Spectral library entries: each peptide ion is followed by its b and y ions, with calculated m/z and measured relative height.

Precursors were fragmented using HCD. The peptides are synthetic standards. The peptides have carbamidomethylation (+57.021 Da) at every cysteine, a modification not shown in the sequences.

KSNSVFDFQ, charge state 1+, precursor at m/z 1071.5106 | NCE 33
mass_to_charge=147.076 | height=320 | assignment=y1
mass_to_charge=216.134 | height=70 | assignment=b2
mass_to_charge=294.145 | height=340 | assignment=y2
mass_to_charge=330.177 | height=180 | assignment=b3
mass_to_charge=417.209 | height=170 | assignment=b4
mass_to_charge=516.278 | height=580 | assignment=b5
mass_to_charge=556.240 | height=100 | assignment=y4
mass_to_charge=663.346 | height=520 | assignment=b6
mass_to_charge=778.373 | height=1000 | assignment=b7
mass_to_charge=925.441 | height=390 | assignment=b8

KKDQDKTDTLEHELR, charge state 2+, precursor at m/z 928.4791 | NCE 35
mass_to_charge=175.119 | height=1000 | assignment=y1
mass_to_charge=257.197 | height=170 | assignment=b2
mass_to_charge=288.203 | height=570 | assignment=y2
mass_to_charge=372.224 | height=150 | assignment=b3
mass_to_charge=417.246 | height=120 | assignment=y3
mass_to_charge=500.283 | height=50 | assignment=b4
mass_to_charge=554.305 | height=550 | assignment=y4
mass_to_charge=615.310 | height=380 | assignment=b5
mass_to_charge=621.328 | height=160 | assignment=y10^2
mass_to_charge=683.347 | height=220 | assignment=y5
mass_to_charge=720.360 | height=100 | assignment=b12^2
mass_to_charge=742.871 | height=70 | assignment=y12^2
mass_to_charge=743.405 | height=200 | assignment=b6
mass_to_charge=784.881 | height=80 | assignment=b13^2
mass_to_charge=796.431 | height=260 | assignment=y6
mass_to_charge=800.384 | height=450 | assignment=y13^2
mass_to_charge=864.432 | height=440 | assignment=y14^2
mass_to_charge=897.479 | height=760 | assignment=y7
mass_to_charge=959.479 | height=130 | assignment=b8
mass_to_charge=1012.506 | height=400 | assignment=y8
mass_to_charge=1113.553 | height=720 | assignment=y9
mass_to_charge=1241.648 | height=590 | assignment=y10
mass_to_charge=1356.675 | height=280 | assignment=y11
mass_to_charge=1484.734 | height=180 | assignment=y12
mass_to_charge=1599.761 | height=150 | assignment=y13

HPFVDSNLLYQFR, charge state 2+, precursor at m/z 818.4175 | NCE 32
mass_to_charge=175.119 | height=150 | assignment=y1
mass_to_charge=235.119 | height=1000 | assignment=b2
mass_to_charge=322.187 | height=60 | assignment=y2
mass_to_charge=382.187 | height=40 | assignment=b3
mass_to_charge=450.246 | height=80 | assignment=y3
mass_to_charge=481.256 | height=20 | assignment=b4
mass_to_charge=596.283 | height=50 | assignment=b5
mass_to_charge=613.309 | height=150 | assignment=y4
mass_to_charge=726.393 | height=150 | assignment=y5
mass_to_charge=749.888 | height=140 | assignment=y12^2
mass_to_charge=797.358 | height=20 | assignment=b7
mass_to_charge=839.477 | height=90 | assignment=y6
mass_to_charge=910.442 | height=30 | assignment=b8
mass_to_charge=953.520 | height=80 | assignment=y7
mass_to_charge=1023.526 | height=40 | assignment=b9
mass_to_charge=1040.552 | height=470 | assignment=y8
mass_to_charge=1155.579 | height=470 | assignment=y9
mass_to_charge=1254.648 | height=740 | assignment=y10
mass_to_charge=1401.716 | height=700 | assignment=y11
mass_to_charge=1498.769 | height=410 | assignment=y12

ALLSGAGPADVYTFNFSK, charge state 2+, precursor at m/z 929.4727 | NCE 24
mass_to_charge=147.113 | height=50 | assignment=y1
mass_to_charge=185.128 | height=590 | assignment=b2
mass_to_charge=234.145 | height=210 | assignment=y2
mass_to_charge=298.213 | height=360 | assignment=b3
mass_to_charge=381.213 | height=190 | assignment=y3
mass_to_charge=385.245 | height=260 | assignment=b4
mass_to_charge=442.266 | height=150 | assignment=b5
mass_to_charge=495.256 | height=280 | assignment=y4
mass_to_charge=513.303 | height=480 | assignment=b6
mass_to_charge=570.325 | height=350 | assignment=b7
mass_to_charge=642.325 | height=210 | assignment=y5
mass_to_charge=644.814 | height=170 | assignment=y11^2
mass_to_charge=667.377 | height=20 | assignment=b8
mass_to_charge=673.325 | height=170 | assignment=y12^2
mass_to_charge=708.843 | height=60 | assignment=y13^2
mass_to_charge=737.354 | height=140 | assignment=y14^2
mass_to_charge=738.414 | height=60 | assignment=b9
mass_to_charge=743.372 | height=330 | assignment=y6
mass_to_charge=780.870 | height=450 | assignment=y15^2
mass_to_charge=837.412 | height=410 | assignment=y16^2
mass_to_charge=853.441 | height=70 | assignment=b10
mass_to_charge=893.954 | height=30 | assignment=y17^2
mass_to_charge=906.436 | height=410 | assignment=y7
mass_to_charge=952.510 | height=80 | assignment=b11
mass_to_charge=1005.504 | height=180 | assignment=y8
mass_to_charge=1115.573 | height=50 | assignment=b12
mass_to_charge=1120.531 | height=200 | assignment=y9
mass_to_charge=1191.568 | height=40 | assignment=y10
mass_to_charge=1216.621 | height=20 | assignment=b13
mass_to_charge=1288.621 | height=810 | assignment=y11
mass_to_charge=1345.642 | height=1000 | assignment=y12
mass_to_charge=1363.689 | height=20 | assignment=b14
mass_to_charge=1416.679 | height=200 | assignment=y13
mass_to_charge=1473.701 | height=300 | assignment=y14
mass_to_charge=1477.732 | height=10 | assignment=b15
mass_to_charge=1560.733 | height=280 | assignment=y15
mass_to_charge=1624.801 | height=20 | assignment=b16
mass_to_charge=1673.817 | height=30 | assignment=y16

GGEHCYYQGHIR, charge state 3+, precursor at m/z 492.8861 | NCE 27
mass_to_charge=115.050 | height=20 | assignment=b2
mass_to_charge=175.119 | height=110 | assignment=y1
mass_to_charge=213.135 | height=140 | assignment=y3^2
mass_to_charge=241.645 | height=130 | assignment=y4^2
mass_to_charge=288.203 | height=130 | assignment=y2
mass_to_charge=305.675 | height=40 | assignment=y5^2
mass_to_charge=381.152 | height=30 | assignment=b4
mass_to_charge=387.206 | height=60 | assignment=y6^2
mass_to_charge=425.262 | height=200 | assignment=y3
mass_to_charge=434.158 | height=50 | assignment=b7^2
mass_to_charge=482.283 | height=1000 | assignment=y4
mass_to_charge=498.187 | height=80 | assignment=b8^2
mass_to_charge=541.182 | height=80 | assignment=b5
mass_to_charge=548.753 | height=170 | assignment=y8^2
mass_to_charge=595.228 | height=70 | assignment=b10^2
mass_to_charge=610.342 | height=460 | assignment=y5
mass_to_charge=617.283 | height=180 | assignment=y9^2
mass_to_charge=704.246 | height=340 | assignment=b6
mass_to_charge=773.405 | height=80 | assignment=y6
mass_to_charge=867.309 | height=240 | assignment=b7
mass_to_charge=1052.389 | height=40 | assignment=b9

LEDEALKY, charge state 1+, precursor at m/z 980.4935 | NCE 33
mass_to_charge=243.134 | height=338 | assignment=b2
mass_to_charge=310.176 | height=870 | assignment=y2
mass_to_charge=358.161 | height=584 | assignment=b3
mass_to_charge=423.260 | height=234 | assignment=y3
mass_to_charge=487.203 | height=468 | assignment=b4
mass_to_charge=494.297 | height=156 | assignment=y4
mass_to_charge=558.241 | height=1000 | assignment=b5
mass_to_charge=623.340 | height=143 | assignment=y5
mass_to_charge=671.325 | height=208 | assignment=b6
mass_to_charge=738.367 | height=65 | assignment=y6
mass_to_charge=799.420 | height=52 | assignment=b7

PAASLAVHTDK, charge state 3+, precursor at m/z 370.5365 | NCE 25
mass_to_charge=147.113 | height=240 | assignment=y1
mass_to_charge=169.097 | height=530 | assignment=b2
mass_to_charge=240.134 | height=210 | assignment=b3
mass_to_charge=250.627 | height=530 | assignment=y4^2
mass_to_charge=262.140 | height=110 | assignment=y2
mass_to_charge=300.161 | height=170 | assignment=y5^2
mass_to_charge=327.166 | height=230 | assignment=b4
mass_to_charge=335.680 | height=120 | assignment=y6^2
mass_to_charge=363.187 | height=430 | assignment=y3
mass_to_charge=374.211 | height=120 | assignment=b8^2
mass_to_charge=392.222 | height=310 | assignment=y7^2
mass_to_charge=424.735 | height=30 | assignment=b9^2
mass_to_charge=435.738 | height=470 | assignment=y8^2
mass_to_charge=440.250 | height=250 | assignment=b5
mass_to_charge=471.256 | height=610 | assignment=y9^2
mass_to_charge=482.248 | height=410 | assignment=b10^2
mass_to_charge=500.246 | height=810 | assignment=y4
mass_to_charge=506.775 | height=490 | assignment=y10^2
mass_to_charge=511.287 | height=430 | assignment=b6
mass_to_charge=599.315 | height=600 | assignment=y5
mass_to_charge=610.356 | height=40 | assignment=b7
mass_to_charge=670.352 | height=1000 | assignment=y6
mass_to_charge=783.436 | height=310 | assignment=y7
mass_to_charge=870.468 | height=490 | assignment=y8

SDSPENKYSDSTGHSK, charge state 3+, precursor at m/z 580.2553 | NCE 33
mass_to_charge=147.113 | height=40 | assignment=y1
mass_to_charge=203.066 | height=890 | assignment=b2
mass_to_charge=234.145 | height=140 | assignment=y2
mass_to_charge=290.098 | height=220 | assignment=b3
mass_to_charge=308.656 | height=60 | assignment=y6^2
mass_to_charge=366.170 | height=20 | assignment=y7^2
mass_to_charge=371.204 | height=50 | assignment=y3
mass_to_charge=409.686 | height=20 | assignment=y8^2
mass_to_charge=428.225 | height=150 | assignment=y4
mass_to_charge=461.201 | height=20 | assignment=b8^2
mass_to_charge=491.217 | height=20 | assignment=y9^2
mass_to_charge=504.717 | height=20 | assignment=b9^2
mass_to_charge=529.273 | height=130 | assignment=y5
mass_to_charge=555.265 | height=50 | assignment=y10^2
mass_to_charge=612.286 | height=200 | assignment=y11^2
mass_to_charge=616.305 | height=280 | assignment=y6
mass_to_charge=676.807 | height=160 | assignment=y12^2
mass_to_charge=725.334 | height=1000 | assignment=y13^2
mass_to_charge=731.332 | height=190 | assignment=y7
mass_to_charge=753.311 | height=10 | assignment=b14^2
mass_to_charge=768.850 | height=590 | assignment=y14^2
mass_to_charge=818.364 | height=370 | assignment=y8
mass_to_charge=826.363 | height=120 | assignment=y15^2
mass_to_charge=921.395 | height=60 | assignment=b8
mass_to_charge=981.427 | height=270 | assignment=y9
mass_to_charge=1008.427 | height=20 | assignment=b9
mass_to_charge=1109.522 | height=60 | assignment=y10
mass_to_charge=1123.454 | height=20 | assignment=b10
mass_to_charge=1223.565 | height=60 | assignment=y11
mass_to_charge=1352.608 | height=20 | assignment=y12

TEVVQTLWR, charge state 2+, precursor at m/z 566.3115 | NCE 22
mass_to_charge=175.119 | height=70 | assignment=y1
mass_to_charge=231.098 | height=1000 | assignment=b2
mass_to_charge=330.166 | height=560 | assignment=b3
mass_to_charge=352.198 | height=30 | assignment=y5^2
mass_to_charge=361.198 | height=160 | assignment=y2
mass_to_charge=401.732 | height=20 | assignment=y6^2
mass_to_charge=429.234 | height=180 | assignment=b4
mass_to_charge=451.266 | height=130 | assignment=y7^2
mass_to_charge=474.282 | height=80 | assignment=y3
mass_to_charge=515.788 | height=20 | assignment=y8^2
mass_to_charge=575.330 | height=240 | assignment=y4
mass_to_charge=658.341 | height=30 | assignment=b6
mass_to_charge=703.389 | height=430 | assignment=y5
mass_to_charge=771.425 | height=20 | assignment=b7
mass_to_charge=802.457 | height=470 | assignment=y6
mass_to_charge=901.525 | height=510 | assignment=y7
mass_to_charge=957.504 | height=10 | assignment=b8